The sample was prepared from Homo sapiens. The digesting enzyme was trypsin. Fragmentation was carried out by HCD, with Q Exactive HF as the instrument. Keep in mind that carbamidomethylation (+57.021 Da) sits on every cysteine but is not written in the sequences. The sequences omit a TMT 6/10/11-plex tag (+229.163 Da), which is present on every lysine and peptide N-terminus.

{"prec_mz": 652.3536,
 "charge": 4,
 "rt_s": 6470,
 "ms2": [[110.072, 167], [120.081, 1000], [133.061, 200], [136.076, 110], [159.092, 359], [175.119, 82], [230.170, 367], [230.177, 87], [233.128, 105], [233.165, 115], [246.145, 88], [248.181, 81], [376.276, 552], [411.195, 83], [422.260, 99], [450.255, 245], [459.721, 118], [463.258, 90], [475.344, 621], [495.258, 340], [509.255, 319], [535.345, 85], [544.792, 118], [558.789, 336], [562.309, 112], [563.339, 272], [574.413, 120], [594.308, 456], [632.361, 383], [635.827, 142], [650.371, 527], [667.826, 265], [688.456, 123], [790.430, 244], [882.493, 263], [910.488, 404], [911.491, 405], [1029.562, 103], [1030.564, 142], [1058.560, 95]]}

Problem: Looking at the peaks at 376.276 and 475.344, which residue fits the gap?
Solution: Subtraction gives 99.068, which matches the residue mass of valine (V) (99.068).

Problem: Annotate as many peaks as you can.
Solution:
- y1 +K, 376.276
- y2 +V, 475.344
- y3 +V, 574.413
- y4 +N, 688.456
- b5(2+), 411.195
- b6(2+) +P, 459.721
- b7(2+) +V, 509.255
- b8(2+) +V, 558.789
- b9(2+) +A, 594.308
- b10(2+) +M(+15.99), 667.826
- imm(H), 110.072
- imm(Y), 136.076
- imm(W), 159.092
- whole tag, 230.170

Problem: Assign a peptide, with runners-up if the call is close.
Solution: YM(+15.99)HSGPVVAM(+15.99)VWEGLNVVK
ID confidence: 0.99

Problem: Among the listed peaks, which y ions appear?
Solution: y1, y2, y3 and y4.

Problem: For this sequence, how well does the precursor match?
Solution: Error in ppm: +1.9 (calculated m/z 652.3523).